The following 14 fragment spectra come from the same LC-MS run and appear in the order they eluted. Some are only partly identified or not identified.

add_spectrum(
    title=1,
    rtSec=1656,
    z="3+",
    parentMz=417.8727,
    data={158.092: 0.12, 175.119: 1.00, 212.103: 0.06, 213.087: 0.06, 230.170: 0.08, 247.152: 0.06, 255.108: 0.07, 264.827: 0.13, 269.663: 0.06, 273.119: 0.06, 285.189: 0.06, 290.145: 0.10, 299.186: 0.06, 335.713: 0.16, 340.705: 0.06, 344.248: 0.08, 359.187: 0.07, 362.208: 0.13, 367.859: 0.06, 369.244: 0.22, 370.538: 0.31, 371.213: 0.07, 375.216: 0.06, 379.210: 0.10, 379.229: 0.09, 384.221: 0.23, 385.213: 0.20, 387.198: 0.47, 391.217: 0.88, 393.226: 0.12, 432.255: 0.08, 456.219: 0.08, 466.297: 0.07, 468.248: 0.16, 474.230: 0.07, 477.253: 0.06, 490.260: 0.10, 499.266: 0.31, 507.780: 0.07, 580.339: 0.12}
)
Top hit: [TMT6plex]-RPNT[Phospho]SPDR
Certainty: fair, 65%
Competing matches: [TMT6plex]-RPNTS[Phospho]PDR (speculative, 35%)
Neutral mass: 1250.596 Da
Matched peaks (best match): 175.119 y1+, 290.145 y2+, 387.198 y3+, 474.230 y4+, 299.186 b3++, 158.092 y1-NH3+, 273.119 y2-NH3+, 456.219 y4-H2O+, 466.297 b2-NH3+, 580.339 b3-NH3+, 340.705 b4-H3PO4++, 384.221 b5-H3PO4++, 490.260 b7-H3PO4++, 385.213 parent-H3PO4+++, 212.103 internal-PN, 213.087 internal-PD, 230.170 tag ion

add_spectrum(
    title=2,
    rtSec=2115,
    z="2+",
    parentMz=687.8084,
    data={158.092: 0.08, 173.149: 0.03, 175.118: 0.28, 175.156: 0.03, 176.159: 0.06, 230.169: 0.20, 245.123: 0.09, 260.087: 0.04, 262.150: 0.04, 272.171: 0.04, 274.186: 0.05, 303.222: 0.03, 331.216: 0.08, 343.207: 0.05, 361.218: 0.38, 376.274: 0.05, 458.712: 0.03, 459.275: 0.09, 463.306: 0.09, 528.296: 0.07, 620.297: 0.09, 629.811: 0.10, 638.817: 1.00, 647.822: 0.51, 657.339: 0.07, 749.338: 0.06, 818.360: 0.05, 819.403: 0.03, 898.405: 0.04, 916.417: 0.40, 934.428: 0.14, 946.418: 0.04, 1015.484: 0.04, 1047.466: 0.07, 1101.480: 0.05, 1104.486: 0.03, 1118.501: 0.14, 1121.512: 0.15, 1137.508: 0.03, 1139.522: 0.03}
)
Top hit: [TMT6plex]-TQS[Phospho]ESGDVSR
Certainty: firm, 99%
Formula: C48[13C]4H89N15[15N]O25P
Precursor error: -0.3 ppm
Share of listed intensity explained: 66%
Bonds covered: 7 of 9
Neutral mass: 1373.602 Da
Matched peaks: 175.118 y1+, 262.150 y2+, 361.218 y3+, 620.297 y6+, 749.338 y7+, 331.216 b1+, 459.275 b2+, 158.092 y1-NH3+, 245.123 y2-NH3+, 343.207 y3-H2O+, 818.360 y8-H3PO4+, 946.418 y9-H3PO4+, 528.296 b3-H3PO4+, 657.339 b4-H3PO4+, 916.417 b7-H3PO4+, 1015.484 b8-H3PO4+, 303.222 a1+, 638.817 parent-H3PO4++, 260.087 internal-SGD, 230.169 tag ion

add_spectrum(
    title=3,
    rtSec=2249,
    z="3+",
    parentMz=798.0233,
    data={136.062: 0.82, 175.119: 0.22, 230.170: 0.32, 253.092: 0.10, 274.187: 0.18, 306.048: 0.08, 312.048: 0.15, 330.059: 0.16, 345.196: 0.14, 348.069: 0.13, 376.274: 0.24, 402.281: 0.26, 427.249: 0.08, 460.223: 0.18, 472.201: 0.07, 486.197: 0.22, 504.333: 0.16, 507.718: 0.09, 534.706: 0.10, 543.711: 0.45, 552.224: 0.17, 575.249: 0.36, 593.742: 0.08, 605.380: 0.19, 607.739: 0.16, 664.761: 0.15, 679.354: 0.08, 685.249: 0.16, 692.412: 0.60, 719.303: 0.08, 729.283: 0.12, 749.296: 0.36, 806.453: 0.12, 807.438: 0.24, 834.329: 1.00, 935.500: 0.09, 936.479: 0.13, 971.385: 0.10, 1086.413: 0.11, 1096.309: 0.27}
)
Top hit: [TMT6plex]-DDDSGDHDQNEENSTQK[TMT6plex]
Certainty: firm, 99%
Formula: C88[13C]8H148N26[15N]2O43
Precursor error: +0.7 ppm
Share of listed intensity explained: 57%
Bonds covered: 15 of 16
Neutral mass: 2391.048 Da
Matched peaks: 376.274 y1+, 504.333 y2+, 605.380 y3+, 692.412 y4+, 806.453 y5+, 935.500 y6+, 345.196 b1+, 460.223 b2+, 575.249 b3+, 719.303 b5+, 834.329 b6+, 971.385 b7+, 486.197 b7++, 1086.413 b8+, 543.711 b8++, 607.739 b9++, 664.761 b10++, 729.283 b11++, 534.706 b8-H2O++, 253.092 internal-DH, 230.170 tag ion

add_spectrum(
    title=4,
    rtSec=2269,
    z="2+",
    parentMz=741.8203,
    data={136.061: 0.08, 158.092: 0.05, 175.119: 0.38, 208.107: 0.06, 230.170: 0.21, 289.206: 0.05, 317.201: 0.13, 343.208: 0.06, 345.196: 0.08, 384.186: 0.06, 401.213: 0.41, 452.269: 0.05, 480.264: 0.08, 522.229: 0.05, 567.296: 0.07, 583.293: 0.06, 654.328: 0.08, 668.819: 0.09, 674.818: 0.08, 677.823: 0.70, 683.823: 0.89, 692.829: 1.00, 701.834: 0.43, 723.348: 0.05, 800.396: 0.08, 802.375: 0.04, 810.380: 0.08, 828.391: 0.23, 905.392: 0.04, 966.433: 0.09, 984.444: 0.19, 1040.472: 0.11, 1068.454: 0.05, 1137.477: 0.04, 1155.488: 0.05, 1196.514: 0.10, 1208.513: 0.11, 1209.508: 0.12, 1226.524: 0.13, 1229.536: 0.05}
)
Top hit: [TMT6plex]-SYSSSSSS[Phospho]PER
Certainty: good, 90%
Formula: C54[13C]4H93N15[15N]O27P
Precursor error: +1.5 ppm
Share of listed intensity explained: 49%
Bonds covered: 7 of 10
Neutral mass: 1481.626 Da
Matched peaks: 175.119 y1+, 401.213 y3+, 317.201 b1+, 480.264 b2+, 567.296 b3+, 654.328 b4+, 828.391 b6+, 158.092 y1-NH3+, 384.186 y3-NH3+, 905.392 y9-H3PO4+, 1068.454 y10-H3PO4+, 723.348 b5-H2O+, 810.380 b6-H2O+, 984.444 b8-H3PO4+, 289.206 a1+, 452.269 a2+, 800.396 a6+, 692.829 parent-H3PO4++, 230.170 tag ion

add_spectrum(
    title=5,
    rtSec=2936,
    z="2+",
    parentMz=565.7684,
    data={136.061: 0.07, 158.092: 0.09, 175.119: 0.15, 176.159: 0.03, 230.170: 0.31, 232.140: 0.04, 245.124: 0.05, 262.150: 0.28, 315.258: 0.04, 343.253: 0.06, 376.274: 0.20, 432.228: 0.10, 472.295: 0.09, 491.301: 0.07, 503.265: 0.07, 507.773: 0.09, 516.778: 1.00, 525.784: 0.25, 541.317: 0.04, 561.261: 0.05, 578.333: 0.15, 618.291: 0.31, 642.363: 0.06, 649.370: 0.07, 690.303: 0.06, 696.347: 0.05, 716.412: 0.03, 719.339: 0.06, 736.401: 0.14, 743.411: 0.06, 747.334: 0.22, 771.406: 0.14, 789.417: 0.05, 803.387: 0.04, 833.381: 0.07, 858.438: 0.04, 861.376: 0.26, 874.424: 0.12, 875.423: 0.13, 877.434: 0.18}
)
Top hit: [TMT6plex]-LES[Phospho]TESR
Certainty: good, 90%
Competing matches: [TMT6plex]-LEST[Phospho]ESR (speculative, 5%)
Formula: C40[13C]4H77N11[15N]O20P
Precursor error: +0.3 ppm
Share of listed intensity explained: 46%
Bonds covered: 4 of 6
Neutral mass: 1129.522 Da
Matched peaks (best match): 175.119 y1+, 262.150 y2+, 343.253 b1+, 472.295 b2+, 158.092 y1-NH3+, 245.124 y2-NH3+, 561.261 y5-H3PO4+, 690.303 y6-H3PO4+, 541.317 b3-H3PO4+, 642.363 b4-H3PO4+, 771.406 b5-H3PO4+, 858.438 b6-H3PO4+, 315.258 a1+, 516.778 parent-H3PO4++, 230.170 tag ion

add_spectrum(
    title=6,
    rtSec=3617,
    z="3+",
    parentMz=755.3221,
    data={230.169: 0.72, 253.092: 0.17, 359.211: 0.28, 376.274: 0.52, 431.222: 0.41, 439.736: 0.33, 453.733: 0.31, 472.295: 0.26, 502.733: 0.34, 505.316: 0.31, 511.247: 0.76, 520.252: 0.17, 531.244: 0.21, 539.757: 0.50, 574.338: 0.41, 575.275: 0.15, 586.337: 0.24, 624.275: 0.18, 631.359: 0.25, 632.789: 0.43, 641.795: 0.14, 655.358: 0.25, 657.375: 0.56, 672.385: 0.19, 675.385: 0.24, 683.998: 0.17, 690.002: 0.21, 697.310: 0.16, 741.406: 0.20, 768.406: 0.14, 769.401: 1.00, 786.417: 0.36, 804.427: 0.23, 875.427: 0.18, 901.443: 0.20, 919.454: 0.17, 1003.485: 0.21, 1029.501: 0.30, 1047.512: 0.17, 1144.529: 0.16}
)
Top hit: [TMT6plex]-ELNS[Phospho]NHDGADETS[Phospho]EK[TMT6plex]
Certainty: good, 90%
Competing matches: [TMT6plex]-ELNS[Phospho]NHDGADET[Phospho]SEK[TMT6plex] (speculative, 5%)
Formula: C80[13C]8H142N22[15N]2O41P2
Precursor error: -0.2 ppm
Share of listed intensity explained: 60%
Bonds covered: 5 of 14
Neutral mass: 2262.944 Da
Matched peaks (best match): 376.274 y1+, 505.316 y2+, 359.211 b1+, 472.295 b2+, 586.337 b3+, 574.338 y3-H3PO4+, 675.385 y4-H3PO4+, 804.427 y5-H3PO4+, 919.454 y6-H3PO4+, 1047.512 y8-H3PO4+, 655.358 b4-H3PO4+, 769.401 b5-H3PO4+, 453.733 b6-H3PO4++, 511.247 b7-H3PO4++, 539.757 b8-H3PO4++, 575.275 b9-H3PO4++, 632.789 b10-H3PO4++, 697.310 b11-H3PO4++, 253.092 internal-HD, 230.169 tag ion

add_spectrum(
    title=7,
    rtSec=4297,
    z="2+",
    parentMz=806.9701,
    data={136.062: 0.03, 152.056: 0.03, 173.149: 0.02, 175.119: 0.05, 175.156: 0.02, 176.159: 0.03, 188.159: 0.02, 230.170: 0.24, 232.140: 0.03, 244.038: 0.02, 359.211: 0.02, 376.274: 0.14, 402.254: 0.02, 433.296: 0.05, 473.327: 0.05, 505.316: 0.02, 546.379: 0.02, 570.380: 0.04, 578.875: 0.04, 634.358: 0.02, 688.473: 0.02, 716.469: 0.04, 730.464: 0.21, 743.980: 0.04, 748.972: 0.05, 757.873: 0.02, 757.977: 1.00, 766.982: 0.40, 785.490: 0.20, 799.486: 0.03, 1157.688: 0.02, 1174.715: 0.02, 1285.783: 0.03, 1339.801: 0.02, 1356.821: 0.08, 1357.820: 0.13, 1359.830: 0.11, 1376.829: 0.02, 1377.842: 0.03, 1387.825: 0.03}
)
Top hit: [TMT6plex]-EK[TMT6plex]S[Phospho]PSLGK[TMT6plex]
Certainty: firm, 98%
Formula: C60[13C]12H125N13[15N]3O22P
Precursor error: +3.2 ppm
Share of listed intensity explained: 59%
Bonds covered: 6 of 7
Neutral mass: 1611.926 Da
Matched peaks: 376.274 y1+, 433.296 y2+, 546.379 y3+, 730.464 y5+, 359.211 b1+, 716.469 b2+, 799.486 y6-H3PO4+, 578.875 y7-H3PO4++, 785.490 b3-H3PO4+, 688.473 a2+, 757.977 parent-H3PO4++, 230.170 tag ion

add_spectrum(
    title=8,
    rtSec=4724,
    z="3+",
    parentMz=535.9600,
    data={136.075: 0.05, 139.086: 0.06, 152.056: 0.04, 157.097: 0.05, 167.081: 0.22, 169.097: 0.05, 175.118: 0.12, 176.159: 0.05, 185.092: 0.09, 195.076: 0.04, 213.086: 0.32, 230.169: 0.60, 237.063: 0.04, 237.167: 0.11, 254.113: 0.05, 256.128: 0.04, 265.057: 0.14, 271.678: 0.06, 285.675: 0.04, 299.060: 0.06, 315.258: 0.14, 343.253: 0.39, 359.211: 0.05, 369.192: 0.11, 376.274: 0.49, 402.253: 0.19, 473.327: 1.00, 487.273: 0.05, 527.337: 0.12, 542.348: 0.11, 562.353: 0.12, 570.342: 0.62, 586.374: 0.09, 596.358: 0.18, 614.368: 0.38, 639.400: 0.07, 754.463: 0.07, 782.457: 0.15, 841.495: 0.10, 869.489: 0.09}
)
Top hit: [TMT6plex]-LPSSPASPS[Phospho]PK[TMT6plex]
Certainty: firm, 99%
Formula: C63[13C]8H119N14[15N]2O23P
Precursor error: +0.1 ppm
Share of listed intensity explained: 73%
Bonds covered: 7 of 10
Neutral mass: 1604.858 Da
Matched peaks: 376.274 y1+, 473.327 y2+, 237.167 y2++, 369.192 y4++, 343.253 b1+, 527.337 b3+, 614.368 b4+, 782.457 b6+, 869.489 b7+, 542.348 y3-H3PO4+, 271.678 y3-H3PO4++, 639.400 y4-H3PO4+, 596.358 b4-H2O+, 315.258 a1+, 586.374 a4+, 754.463 a6+, 841.495 a7+, 157.097 internal-PS-CO, 167.081 internal-PS-H2O, 169.097 internal-PA, 185.092 internal-PS, 237.063 internal-PS[Phospho]-CO, 256.128 internal-SPA, 265.057 internal-PS[Phospho], 230.169 tag ion

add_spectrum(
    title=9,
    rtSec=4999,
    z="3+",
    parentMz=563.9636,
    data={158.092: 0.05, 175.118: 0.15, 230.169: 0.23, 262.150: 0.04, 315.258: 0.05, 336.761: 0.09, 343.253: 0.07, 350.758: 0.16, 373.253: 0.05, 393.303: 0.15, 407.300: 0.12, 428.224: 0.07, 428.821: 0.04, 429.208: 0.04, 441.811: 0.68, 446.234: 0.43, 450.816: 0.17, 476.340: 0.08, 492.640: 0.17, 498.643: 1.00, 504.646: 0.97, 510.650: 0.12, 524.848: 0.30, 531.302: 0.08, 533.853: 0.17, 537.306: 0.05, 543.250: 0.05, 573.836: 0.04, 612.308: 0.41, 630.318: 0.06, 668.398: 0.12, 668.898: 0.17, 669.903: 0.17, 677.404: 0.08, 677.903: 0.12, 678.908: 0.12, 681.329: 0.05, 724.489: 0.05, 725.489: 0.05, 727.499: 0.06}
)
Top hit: [TMT6plex]-LK[TMT6plex]LS[Phospho]PS[Phospho]PSSR
Certainty: firm, 99%
Formula: C62[13C]8H124N16[15N]2O25P2
Precursor error: +1.2 ppm
Share of listed intensity explained: 37%
Bonds covered: 6 of 9
Neutral mass: 1688.869 Da
Matched peaks: 175.118 y1+, 262.150 y2+, 446.234 y4+, 343.253 b1+, 350.758 b2++, 407.300 b3++, 158.092 y1-NH3+, 428.224 y4-H2O+, 429.208 y4-NH3+, 612.308 y6-H3PO4+, 441.811 b4-H3PO4++, 573.836 b6-H3PO4++, 315.258 a1+, 531.302 parent-H3PO4+++, 230.169 tag ion

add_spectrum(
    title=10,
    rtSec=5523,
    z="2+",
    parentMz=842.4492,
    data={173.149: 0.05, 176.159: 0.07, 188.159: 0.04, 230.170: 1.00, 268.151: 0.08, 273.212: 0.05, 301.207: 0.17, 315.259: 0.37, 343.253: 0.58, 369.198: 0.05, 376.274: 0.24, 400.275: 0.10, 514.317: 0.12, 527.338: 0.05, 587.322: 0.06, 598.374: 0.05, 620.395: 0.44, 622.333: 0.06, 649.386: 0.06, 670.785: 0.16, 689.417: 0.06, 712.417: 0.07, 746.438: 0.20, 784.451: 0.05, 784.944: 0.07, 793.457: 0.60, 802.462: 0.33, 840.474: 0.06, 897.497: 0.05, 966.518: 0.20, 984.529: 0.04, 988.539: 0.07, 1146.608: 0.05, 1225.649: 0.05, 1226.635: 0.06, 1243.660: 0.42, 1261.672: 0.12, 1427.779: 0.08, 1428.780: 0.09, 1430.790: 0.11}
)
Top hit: [TMT6plex]-LPSANQGS[Phospho]PFK[TMT6plex]
Certainty: firm, 99%
Formula: C67[13C]8H121N16[15N]2O23P
Precursor error: +2.4 ppm
Share of listed intensity explained: 70%
Bonds covered: 8 of 10
Neutral mass: 1682.884 Da
Matched peaks: 376.274 y1+, 620.395 y3+, 343.253 b1+, 527.338 b3+, 598.374 b4+, 712.417 b5+, 840.474 b6+, 897.497 b7+, 689.417 y4-H3PO4+, 746.438 y5-H3PO4+, 988.539 y7-H3PO4+, 1146.608 y9-H3PO4+, 1243.660 y10-H3PO4+, 622.333 y10-H3PO4++, 966.518 b8-H3PO4+, 315.259 a1+, 793.457 parent-H3PO4++, 230.170 tag ion

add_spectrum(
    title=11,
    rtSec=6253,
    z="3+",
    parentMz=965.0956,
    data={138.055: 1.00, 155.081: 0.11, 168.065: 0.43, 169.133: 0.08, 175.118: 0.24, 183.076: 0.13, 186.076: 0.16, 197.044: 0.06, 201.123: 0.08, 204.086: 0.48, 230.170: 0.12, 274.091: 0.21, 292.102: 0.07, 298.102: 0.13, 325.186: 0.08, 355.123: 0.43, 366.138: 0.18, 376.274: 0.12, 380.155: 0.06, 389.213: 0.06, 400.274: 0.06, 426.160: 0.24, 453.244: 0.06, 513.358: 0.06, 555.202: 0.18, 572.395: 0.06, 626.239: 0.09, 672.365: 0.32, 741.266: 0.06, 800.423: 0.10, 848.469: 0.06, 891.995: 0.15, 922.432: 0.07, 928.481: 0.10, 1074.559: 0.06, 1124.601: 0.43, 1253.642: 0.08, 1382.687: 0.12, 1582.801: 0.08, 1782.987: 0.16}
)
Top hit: [Acetyl]-S[Phospho]ADGAEADGSTQVTVEEPVQQPSVVDR
Certainty: firm, 99%
Formula: C115H186N33O52P
Precursor error: -0.4 ppm
Share of listed intensity explained: 45%
Bonds covered: 9 of 26
Neutral mass: 2892.265 Da
Matched peaks: 175.118 y1+, 389.213 y3+, 672.365 y6+, 800.423 y7+, 928.481 y8+, 1124.601 y10+, 1253.642 y11+, 1382.687 y12+, 1582.801 y14+, 183.076 b2-H3PO4+, 298.102 b3-H3PO4+, 355.123 b4-H3PO4+, 426.160 b5-H3PO4+, 555.202 b6-H3PO4+, 626.239 b7-H3PO4+, 741.266 b8-H3PO4+, 201.123 internal-VT, 325.186 internal-PVQ, 453.244 internal-PVQQ

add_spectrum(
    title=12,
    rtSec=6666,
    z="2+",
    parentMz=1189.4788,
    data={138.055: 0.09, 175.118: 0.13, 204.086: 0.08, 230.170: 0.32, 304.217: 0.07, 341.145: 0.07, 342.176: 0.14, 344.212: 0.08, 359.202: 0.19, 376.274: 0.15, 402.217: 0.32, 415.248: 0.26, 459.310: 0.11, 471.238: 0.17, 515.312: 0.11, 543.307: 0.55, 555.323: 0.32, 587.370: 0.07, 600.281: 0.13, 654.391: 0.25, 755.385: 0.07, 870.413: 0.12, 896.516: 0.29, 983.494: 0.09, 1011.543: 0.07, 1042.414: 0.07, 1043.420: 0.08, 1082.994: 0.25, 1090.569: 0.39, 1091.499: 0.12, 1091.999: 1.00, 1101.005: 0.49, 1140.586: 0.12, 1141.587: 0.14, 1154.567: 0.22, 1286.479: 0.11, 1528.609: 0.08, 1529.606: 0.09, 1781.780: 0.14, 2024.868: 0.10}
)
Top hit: [TMT6plex]-GDS[Phospho]ES[Phospho]EEDEDLEVPVPSR
Certainty: firm, 99%
Formula: C88[13C]4H147N22[15N]O46P2
Precursor error: -0.8 ppm
Share of listed intensity explained: 34%
Bonds covered: 8 of 17
Neutral mass: 2376.943 Da
Matched peaks: 175.118 y1+, 359.202 y3+, 555.323 y5+, 654.391 y6+, 896.516 y8+, 1011.543 y9+, 1140.586 y10+, 402.217 b2+, 342.176 y3-NH3+, 471.238 b3-H3PO4+, 600.281 b4-H3PO4+, 230.170 tag ion, 1141.587 y10+ M+1

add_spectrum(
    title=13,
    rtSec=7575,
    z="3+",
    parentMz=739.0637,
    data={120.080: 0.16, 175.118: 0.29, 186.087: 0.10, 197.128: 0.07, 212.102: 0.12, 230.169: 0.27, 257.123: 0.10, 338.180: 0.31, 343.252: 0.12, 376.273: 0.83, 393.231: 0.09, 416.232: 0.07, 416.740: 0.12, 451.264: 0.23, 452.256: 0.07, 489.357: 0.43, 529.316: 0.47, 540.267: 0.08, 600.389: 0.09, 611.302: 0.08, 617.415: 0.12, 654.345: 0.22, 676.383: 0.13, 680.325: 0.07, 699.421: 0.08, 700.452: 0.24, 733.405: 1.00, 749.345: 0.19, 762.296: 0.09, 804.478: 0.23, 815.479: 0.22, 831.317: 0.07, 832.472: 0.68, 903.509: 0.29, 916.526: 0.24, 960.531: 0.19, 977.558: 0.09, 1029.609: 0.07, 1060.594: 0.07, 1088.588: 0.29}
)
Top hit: [TMT6plex]-LADFGVAGQLTDT[Phospho]QIK[TMT6plex]
Certainty: firm, 98%
Formula: C90[13C]8H162N21[15N]2O32P
Precursor error: -0.5 ppm
Share of listed intensity explained: 73%
Bonds covered: 11 of 15
Neutral mass: 2214.169 Da
Matched peaks: 376.273 y1+, 489.357 y2+, 617.415 y3+, 343.252 b1+, 529.316 b3+, 676.383 b4+, 733.405 b5+, 832.472 b6+, 903.509 b7+, 960.531 b8+, 1088.588 b9+, 600.389 y3-NH3+, 700.452 y4-H3PO4+, 815.479 y5-H3PO4+, 916.526 y6-H3PO4+, 1029.609 y7-H3PO4+, 804.478 a6+, 1060.594 a9+, 186.087 internal-GQ, 257.123 internal-AGQ, 120.080 immonium F, 230.169 tag ion

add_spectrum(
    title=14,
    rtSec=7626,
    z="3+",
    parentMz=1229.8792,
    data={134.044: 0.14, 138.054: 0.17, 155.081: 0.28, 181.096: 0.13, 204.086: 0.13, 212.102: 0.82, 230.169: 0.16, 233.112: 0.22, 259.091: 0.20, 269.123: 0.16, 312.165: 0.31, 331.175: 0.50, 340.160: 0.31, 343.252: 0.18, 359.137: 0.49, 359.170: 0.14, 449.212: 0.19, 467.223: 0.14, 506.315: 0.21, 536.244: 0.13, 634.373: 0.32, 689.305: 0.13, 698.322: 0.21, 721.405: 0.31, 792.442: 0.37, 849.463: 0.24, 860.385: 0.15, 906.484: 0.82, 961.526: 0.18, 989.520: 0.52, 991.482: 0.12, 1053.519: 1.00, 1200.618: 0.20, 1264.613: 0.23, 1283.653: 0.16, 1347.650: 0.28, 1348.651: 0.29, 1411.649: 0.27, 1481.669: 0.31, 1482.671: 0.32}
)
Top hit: [TMT6plex]-LYQSAGGM[Oxidation]PGGM[Oxidation]PGGFPGGGAPPSGGASS[Phospho]GPTIEEVD
Certainty: speculative, 30%
Competing matches: [TMT6plex]-LYQSAGGM[Oxidation]PGGM[Oxidation]PGGFPGGGAPPSGGAS[Phospho]SGPTIEEVD (speculative, 25%); [TMT6plex]-LYQSAGGM[Oxidation]PGGM[Oxidation]PGGFPGGGAPPS[Phospho]GGASSGPTIEEVD (speculative, 20%); [TMT6plex]-LYQSAGGM[Oxidation]PGGM[Oxidation]PGGFPGGGAPPSGGASSGPT[Phospho]IEEVD (speculative, 15%)
Neutral mass: 3686.616 Da
Matched peaks (best match): 134.044 y1+, 233.112 y2+, 343.252 b1+, 506.315 b2+, 634.373 b3+, 721.405 b4+, 792.442 b5+, 849.463 b6+, 906.484 b7+, 1053.519 b8+, 1264.613 b11+, 1411.649 b12+, 1481.669 y16-H3PO4+, 989.520 b8-CH4SO+, 1200.618 b11-CH4SO+, 1347.650 b12-CH4SO+, 155.081 internal-PG, 212.102 internal-PGG, 259.091 internal-EE, 269.123 internal-PGGG, 340.160 internal-PGGGA, 359.137 internal-GGM[Oxidation]P, 359.170 internal-PGGF, 467.223 internal-PPSGGA, 230.169 tag ion, 1348.651 b12-CH4SO+ M+1, 1482.671 y16-H3PO4+ M+1

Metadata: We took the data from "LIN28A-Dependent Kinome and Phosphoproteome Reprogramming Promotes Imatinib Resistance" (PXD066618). Species sampled: Homo sapiens. The study compares the proteome and phosphoproteome of the K562 chronic myeloid leukemia cell line with an imatinib-resistant derivative (ImR), cultured with or without imatinib, to find mediators of tyrosine kinase inhibitor resistance. Further TMT plexes compare ImR cells with LIN28A shRNA knockdown against scrambled control, and K562 cells overexpressing LIN28A against empty vector. Each run is a high-pH fraction of one multiplexed TMT-11plex pool, so conditions are mixed within each run. The sample: material: cells; medium: IMDM with GlutaMAX and 10% fetal bovine serum; extract: pSer/pThr phosphopeptides (Ti4+-IMAC). The protein sample was treated with trypsin for digestion. MS/MS on Q Exactive Plus, fragmentation by HCD.